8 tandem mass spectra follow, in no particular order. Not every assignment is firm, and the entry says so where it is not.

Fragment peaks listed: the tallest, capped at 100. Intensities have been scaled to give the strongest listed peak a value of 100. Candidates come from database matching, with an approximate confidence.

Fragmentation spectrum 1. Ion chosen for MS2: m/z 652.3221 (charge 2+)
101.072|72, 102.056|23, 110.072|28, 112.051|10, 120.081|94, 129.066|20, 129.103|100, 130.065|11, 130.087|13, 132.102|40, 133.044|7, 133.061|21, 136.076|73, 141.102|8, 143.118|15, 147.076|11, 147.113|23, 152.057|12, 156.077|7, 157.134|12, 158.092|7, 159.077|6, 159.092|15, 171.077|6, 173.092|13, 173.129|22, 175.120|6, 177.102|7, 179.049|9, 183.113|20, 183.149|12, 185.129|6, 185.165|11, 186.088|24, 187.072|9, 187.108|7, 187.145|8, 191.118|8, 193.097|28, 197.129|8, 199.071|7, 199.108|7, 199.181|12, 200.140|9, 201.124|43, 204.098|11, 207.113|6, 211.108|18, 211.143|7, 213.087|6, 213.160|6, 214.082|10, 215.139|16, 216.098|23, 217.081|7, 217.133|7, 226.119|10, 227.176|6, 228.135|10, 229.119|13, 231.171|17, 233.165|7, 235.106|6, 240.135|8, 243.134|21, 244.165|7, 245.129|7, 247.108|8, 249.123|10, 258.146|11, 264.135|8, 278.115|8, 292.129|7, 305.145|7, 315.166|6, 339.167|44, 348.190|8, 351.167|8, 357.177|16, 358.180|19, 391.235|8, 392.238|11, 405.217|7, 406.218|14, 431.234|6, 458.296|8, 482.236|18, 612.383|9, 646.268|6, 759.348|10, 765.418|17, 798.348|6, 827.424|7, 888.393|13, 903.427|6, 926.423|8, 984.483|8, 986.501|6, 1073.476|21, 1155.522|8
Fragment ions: 132.102 y1, 231.171 y2, 200.140 b2, 315.166 b3, 646.268 b6, 759.348 b7, 888.393 b8, 1073.476 b10, 213.160 y2-H2O, 183.113 b2-NH3, 1155.522 b11-NH3, 101.072 immonium Q, 102.056 immonium E
ID: AKDDSELEGQVI
Reliability: probable, 90%
Also possible: none close
Calculated monoisotopic mass: 1302.6303 Da; Share of listed intensity explained: 17%; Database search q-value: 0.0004; Organism: Mus musculus; Order not shown by the fragments: A1-K2, D4-E6, G9-Q10

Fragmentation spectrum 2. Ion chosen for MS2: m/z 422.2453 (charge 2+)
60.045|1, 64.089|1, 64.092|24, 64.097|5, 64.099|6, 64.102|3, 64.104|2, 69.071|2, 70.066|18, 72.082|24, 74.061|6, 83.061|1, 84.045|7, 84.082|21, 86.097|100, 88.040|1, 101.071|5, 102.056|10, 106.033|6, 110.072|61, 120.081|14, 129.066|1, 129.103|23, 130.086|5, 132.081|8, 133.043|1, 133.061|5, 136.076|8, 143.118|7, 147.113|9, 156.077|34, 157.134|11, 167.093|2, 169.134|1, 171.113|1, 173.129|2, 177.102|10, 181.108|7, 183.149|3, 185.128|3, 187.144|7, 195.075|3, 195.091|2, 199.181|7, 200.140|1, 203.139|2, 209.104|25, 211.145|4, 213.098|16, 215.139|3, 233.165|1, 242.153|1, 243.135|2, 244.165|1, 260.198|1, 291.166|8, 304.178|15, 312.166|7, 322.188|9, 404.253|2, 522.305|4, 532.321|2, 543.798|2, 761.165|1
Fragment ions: 156.077 y1, 213.098 y2, 312.166 y3, 522.305 y5, 209.104 b2, 322.188 b3, 532.321 b5, 304.178 b3-H2O, 181.108 a2, 157.134 int(AL-CO), 183.149 int(LP-CO), 185.128 int(AL), 211.145 int(LP), 70.066 immonium P, 72.082 immonium V, 86.097 immonium L/I, 110.072 immonium H
ID: HALPLVGH
Reliability: probable, 95%
Also possible: none close
Calculated monoisotopic mass: 842.4763 Da; Share of listed intensity explained: 59%; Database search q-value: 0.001; Organism: Mus musculus; Order not shown by the fragments: H1-A2, P4-L5

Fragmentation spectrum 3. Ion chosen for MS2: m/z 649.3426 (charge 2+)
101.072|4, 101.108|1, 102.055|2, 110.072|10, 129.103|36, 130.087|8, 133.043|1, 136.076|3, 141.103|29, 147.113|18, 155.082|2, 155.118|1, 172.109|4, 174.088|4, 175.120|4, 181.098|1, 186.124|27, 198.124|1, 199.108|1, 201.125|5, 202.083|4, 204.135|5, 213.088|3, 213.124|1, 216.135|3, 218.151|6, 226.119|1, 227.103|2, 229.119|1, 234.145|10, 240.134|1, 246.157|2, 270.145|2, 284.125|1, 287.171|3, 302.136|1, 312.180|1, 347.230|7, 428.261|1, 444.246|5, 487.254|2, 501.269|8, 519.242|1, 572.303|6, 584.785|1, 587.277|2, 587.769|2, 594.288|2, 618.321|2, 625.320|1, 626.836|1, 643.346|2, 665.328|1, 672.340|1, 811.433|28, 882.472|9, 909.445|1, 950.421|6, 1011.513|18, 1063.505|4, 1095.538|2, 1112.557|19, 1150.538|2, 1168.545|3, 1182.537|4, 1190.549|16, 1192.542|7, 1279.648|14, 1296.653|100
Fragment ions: 147.113 y1, 218.151 y2, 444.246 y4, 501.269 y5, 572.303 y6, 643.346 y7, 811.433 y9, 882.472 y10, 1011.513 y11, 1112.557 y12, 186.124 b1, 287.171 b2, 487.254 b4, 129.103 y1-H2O, 130.087 y1-NH3, 201.125 y2-NH3, 1095.538 y12-NH3, 270.145 b2-NH3, 1063.505 b11-NH3, 226.119 int(AGP), 240.134 int(APA), 284.125 int(GPE), 302.136 int(TEA), 101.108 immonium K, 102.055 immonium E
ID: [+57.0215]-KTEAPAAAGPEAK
Reliability: likely, 80%
Also possible: K[+57.0215]TEAPAAAGPEAK [unlikely, 10%]
Organism: Mus musculus

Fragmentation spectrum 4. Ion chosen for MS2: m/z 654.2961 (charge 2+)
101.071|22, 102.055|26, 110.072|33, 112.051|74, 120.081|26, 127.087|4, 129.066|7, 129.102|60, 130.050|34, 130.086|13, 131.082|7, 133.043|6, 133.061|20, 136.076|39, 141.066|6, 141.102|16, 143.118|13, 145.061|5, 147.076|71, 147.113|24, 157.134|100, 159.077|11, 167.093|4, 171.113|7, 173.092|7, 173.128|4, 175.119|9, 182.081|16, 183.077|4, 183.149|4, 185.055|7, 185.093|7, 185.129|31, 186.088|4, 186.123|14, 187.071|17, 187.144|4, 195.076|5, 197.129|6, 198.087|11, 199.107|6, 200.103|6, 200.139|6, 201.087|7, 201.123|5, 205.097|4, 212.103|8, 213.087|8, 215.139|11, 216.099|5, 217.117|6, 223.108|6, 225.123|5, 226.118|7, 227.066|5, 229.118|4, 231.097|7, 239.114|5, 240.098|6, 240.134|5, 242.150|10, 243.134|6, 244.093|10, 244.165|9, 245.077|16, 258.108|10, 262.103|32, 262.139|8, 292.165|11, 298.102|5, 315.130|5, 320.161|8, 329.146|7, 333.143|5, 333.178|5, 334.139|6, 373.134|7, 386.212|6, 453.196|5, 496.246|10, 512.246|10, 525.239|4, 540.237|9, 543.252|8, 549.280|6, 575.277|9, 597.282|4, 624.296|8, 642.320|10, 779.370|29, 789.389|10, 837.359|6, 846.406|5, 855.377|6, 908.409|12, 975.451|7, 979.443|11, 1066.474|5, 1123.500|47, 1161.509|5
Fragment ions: 147.076 y1, 262.103 y2, 333.143 y3, 543.252 b4, 642.320 b5, 789.389 b6, 846.406 b7, 975.451 b8, 1161.509 b10, 129.066 y1-H2O, 130.050 y1-NH3, 244.093 y2-H2O, 245.077 y2-NH3, 315.130 y3-H2O, 240.134 b2-NH3, 525.239 b4-H2O, 101.071 immonium Q, 102.055 immonium E, 120.081 immonium F
ID: KQND[+57.0215]VFGEADQ
Reliability: possible, 60%
Also possible: [+57.0215]-KQNDVFGEADQ [unlikely, 10%]

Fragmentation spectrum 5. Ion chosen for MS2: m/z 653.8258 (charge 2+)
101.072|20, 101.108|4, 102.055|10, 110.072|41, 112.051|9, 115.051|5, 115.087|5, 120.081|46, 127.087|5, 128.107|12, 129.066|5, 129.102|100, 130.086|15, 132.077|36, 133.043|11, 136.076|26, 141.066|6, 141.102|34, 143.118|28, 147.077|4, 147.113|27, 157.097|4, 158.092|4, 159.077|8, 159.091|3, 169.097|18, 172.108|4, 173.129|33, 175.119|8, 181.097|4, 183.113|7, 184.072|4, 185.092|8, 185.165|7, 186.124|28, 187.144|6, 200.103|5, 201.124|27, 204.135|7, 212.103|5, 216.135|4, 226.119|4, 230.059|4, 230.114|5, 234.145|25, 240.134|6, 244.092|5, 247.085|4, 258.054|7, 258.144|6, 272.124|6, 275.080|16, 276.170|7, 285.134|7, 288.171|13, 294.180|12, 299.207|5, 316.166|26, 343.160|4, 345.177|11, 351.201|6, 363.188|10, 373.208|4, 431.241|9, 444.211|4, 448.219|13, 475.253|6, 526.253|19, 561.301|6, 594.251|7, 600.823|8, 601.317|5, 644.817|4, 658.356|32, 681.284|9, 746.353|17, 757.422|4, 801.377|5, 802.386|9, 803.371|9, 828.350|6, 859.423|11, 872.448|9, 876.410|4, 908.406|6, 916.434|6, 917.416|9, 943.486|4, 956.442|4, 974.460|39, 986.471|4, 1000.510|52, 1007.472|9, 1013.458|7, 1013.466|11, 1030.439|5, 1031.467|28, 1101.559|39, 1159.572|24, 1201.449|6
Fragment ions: 147.113 y1, 294.180 y2, 431.241 y3, 746.353 y6, 859.423 y7, 974.460 y8, 1159.572 y9, 448.219 b3, 561.301 b4, 876.410 b7, 1013.466 b8, 129.102 y1-H2O, 130.086 y1-NH3, 276.170 y2-H2O, 956.442 y8-H2O, 316.166 b2-NH3, 644.817 p-H2O 2+, 101.108 immonium K, 102.055 immonium E, 110.072 immonium H, 120.081 immonium F
ID: FK[+57.0215]DLGEEHFK
Reliability: likely, 65%
Also possible: [+57.0215]-FKDLGEEHFK [unlikely, 10%]

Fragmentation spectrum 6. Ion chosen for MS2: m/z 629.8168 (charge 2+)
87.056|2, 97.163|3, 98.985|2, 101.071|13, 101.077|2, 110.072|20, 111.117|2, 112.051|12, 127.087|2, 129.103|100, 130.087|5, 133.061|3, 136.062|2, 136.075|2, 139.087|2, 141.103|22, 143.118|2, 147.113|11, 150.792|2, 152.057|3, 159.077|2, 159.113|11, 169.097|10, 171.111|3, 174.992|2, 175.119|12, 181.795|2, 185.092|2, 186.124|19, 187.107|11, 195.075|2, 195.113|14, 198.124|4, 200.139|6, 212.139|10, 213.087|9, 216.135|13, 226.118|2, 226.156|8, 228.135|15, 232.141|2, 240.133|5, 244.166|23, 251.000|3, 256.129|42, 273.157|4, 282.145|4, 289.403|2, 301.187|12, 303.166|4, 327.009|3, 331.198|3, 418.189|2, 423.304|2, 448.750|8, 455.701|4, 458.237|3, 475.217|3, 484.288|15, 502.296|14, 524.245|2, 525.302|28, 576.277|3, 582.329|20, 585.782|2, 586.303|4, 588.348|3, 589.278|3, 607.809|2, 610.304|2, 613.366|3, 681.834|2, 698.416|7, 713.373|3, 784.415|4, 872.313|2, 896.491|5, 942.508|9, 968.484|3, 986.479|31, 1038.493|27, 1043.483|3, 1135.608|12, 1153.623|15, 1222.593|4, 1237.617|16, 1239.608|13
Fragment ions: 147.113 y1, 244.166 y2, 331.198 y3, 525.302 y5, 713.373 y7, 784.415 y8, 986.479 y10, 586.303 y11 2+, 273.157 b2, 475.217 b4, 129.103 y1-H2O, 130.087 y1-NH3, 226.156 y2-H2O, 256.129 b2-NH3, 282.145 int(PPS)
ID: SK[+57.0215]SDASTPPSPK
Reliability: unlikely, 15%
Also possible: [+57.0215]-SKSDASTPPSPK [unlikely, 15%]; SKSD[+57.0215]ASTPPSPK [unlikely, 5%]

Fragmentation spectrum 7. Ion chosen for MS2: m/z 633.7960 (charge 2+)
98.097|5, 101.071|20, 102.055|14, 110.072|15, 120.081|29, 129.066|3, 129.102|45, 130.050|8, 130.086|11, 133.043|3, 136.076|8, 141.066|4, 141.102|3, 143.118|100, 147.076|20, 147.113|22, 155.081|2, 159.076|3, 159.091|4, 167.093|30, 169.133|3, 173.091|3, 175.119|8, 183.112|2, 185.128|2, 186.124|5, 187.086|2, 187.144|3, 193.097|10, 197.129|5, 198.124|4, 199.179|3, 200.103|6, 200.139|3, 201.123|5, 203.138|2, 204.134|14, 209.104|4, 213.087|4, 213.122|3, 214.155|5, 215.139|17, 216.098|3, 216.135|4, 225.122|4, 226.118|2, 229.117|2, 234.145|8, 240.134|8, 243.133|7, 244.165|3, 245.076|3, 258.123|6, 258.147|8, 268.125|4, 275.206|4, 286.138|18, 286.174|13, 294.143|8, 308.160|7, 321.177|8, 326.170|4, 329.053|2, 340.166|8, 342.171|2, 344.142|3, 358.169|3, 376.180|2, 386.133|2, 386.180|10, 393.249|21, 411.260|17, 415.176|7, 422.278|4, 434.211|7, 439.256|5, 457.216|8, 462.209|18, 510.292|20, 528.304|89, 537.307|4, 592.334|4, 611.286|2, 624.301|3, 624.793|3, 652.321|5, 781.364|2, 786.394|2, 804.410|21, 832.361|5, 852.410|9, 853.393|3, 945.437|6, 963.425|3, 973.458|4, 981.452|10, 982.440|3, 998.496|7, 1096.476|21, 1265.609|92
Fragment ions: 147.113 y1, 275.206 y2, 422.278 y3, 537.307 y4, 652.321 y5, 781.364 y6, 852.410 y7, 981.452 y8, 1096.476 y9, 286.138 b2, 415.176 b3, 129.102 y1-H2O, 130.086 y1-NH3, 963.425 y8-H2O, 268.125 b2-H2O, 143.118 a1, 258.147 a2, 624.793 p-H2O 2+, 102.055 immonium E, 120.081 immonium F
ID: [+57.0215]-LDEAEDDFKK
Reliability: probable, 85%
Also possible: none close
Calculated monoisotopic mass: 1265.5776 Da; Share of listed intensity explained: 32%; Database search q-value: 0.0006; Organism: Mus musculus; Order not shown by the fragments: none

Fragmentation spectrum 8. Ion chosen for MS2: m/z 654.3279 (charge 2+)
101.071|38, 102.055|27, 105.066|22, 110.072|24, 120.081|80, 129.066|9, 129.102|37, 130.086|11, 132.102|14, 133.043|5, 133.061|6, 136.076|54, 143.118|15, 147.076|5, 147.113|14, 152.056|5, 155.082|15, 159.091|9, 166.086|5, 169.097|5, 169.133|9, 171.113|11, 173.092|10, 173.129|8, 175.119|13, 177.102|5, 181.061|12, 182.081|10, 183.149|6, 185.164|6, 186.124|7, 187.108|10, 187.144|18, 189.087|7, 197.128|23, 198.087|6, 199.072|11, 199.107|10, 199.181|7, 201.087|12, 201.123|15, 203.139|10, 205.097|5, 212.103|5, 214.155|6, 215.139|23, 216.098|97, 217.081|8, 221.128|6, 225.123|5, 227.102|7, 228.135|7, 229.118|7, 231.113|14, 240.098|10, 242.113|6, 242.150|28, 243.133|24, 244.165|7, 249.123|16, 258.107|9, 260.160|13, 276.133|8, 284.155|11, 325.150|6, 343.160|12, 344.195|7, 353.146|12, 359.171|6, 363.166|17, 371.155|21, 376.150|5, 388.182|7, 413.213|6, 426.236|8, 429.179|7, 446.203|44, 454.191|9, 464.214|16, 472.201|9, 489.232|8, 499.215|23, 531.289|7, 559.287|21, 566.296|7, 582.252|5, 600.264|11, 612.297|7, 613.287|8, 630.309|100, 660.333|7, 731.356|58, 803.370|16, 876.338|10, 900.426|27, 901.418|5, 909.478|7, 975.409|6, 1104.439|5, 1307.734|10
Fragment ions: 132.102 y1, 260.160 y2, 630.309 y6, 731.356 y7, 216.098 b2, 363.166 b3, 464.214 b4, 242.150 y2-H2O, 243.133 y2-NH3, 612.297 y6-H2O, 613.287 y6-NH3, 198.087 b2-H2O, 199.072 b2-NH3, 446.203 b4-H2O, 559.287 b5-H2O, 660.333 b6-H2O, 242.113 int(PGS), 343.160 int(TPGS), 371.155 int(PGSE), 499.215 int(PGSEQ), 101.071 immonium Q, 102.055 immonium E, 120.081 immonium F
ID: SQFTITPGSEQI
Reliability: confident, 99%
Also possible: none close
Calculated monoisotopic mass: 1306.6405 Da; Share of listed intensity explained: 46%; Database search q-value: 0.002; Organism: Mus musculus; Order not shown by the fragments: S1-Q2, P7-E10

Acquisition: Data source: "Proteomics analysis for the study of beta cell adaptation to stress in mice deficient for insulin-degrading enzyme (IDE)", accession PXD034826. Sample organism: Mus musculus. Proteins were proteolysed with trypsin. Source instrument: timsTOF. Note that fragments of known charge are reported as if singly charged.